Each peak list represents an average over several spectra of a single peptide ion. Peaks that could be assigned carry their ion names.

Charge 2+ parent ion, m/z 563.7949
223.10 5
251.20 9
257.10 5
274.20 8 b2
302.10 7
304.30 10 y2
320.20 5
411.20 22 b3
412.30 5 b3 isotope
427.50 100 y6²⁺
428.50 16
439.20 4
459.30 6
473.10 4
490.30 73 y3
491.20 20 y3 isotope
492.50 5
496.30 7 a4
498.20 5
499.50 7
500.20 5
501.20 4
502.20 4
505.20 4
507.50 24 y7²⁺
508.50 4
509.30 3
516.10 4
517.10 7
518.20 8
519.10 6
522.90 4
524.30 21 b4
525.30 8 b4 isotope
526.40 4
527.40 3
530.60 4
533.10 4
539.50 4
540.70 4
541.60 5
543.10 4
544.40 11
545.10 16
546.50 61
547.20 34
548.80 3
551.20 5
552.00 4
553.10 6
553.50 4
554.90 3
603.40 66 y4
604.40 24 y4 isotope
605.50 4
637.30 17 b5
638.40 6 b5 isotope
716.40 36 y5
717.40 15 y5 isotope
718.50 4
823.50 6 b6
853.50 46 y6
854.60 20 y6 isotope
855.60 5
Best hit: LC(cam)HIIWRE 0.99
PTMs: carbamidomethylation on C2; Chemical formula: C51H79N15O12S; Calculated monoisotopic mass: 1125.5753 Da; Explained intensity: 62%; Species: Escherichia coli

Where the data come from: The sample was sourced from Escherichia coli. The fragments were produced by CID. Expect fragment mass errors of up to 0.5 m/z.